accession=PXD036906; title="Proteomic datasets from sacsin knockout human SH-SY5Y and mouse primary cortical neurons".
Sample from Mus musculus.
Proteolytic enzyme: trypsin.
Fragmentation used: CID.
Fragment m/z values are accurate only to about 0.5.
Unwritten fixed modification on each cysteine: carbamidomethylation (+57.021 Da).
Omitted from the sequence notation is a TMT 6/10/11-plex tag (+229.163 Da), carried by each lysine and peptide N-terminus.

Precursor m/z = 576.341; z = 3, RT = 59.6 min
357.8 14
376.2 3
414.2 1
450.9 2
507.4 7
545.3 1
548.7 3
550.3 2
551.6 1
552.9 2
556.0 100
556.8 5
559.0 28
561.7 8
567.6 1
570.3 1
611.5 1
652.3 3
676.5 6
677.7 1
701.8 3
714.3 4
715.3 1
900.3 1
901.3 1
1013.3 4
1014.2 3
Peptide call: AQENVELPQLK
Estimated confidence: 0.90
Other possibilities: -
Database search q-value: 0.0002; Protein's organism: Mus musculus; Observed mass: 1726.001 Da
Assigned peaks: 556.0 = b8++, 357.8 = y4++, 507.4 = b7++, 676.5 = b10++, 714.3 = y4+, 1013.3 = b7+, 376.2 = y1+, 1014.2 = b7+ isotope, 450.9 = b6++, 715.3 = y4+ isotope, 900.3 = b6+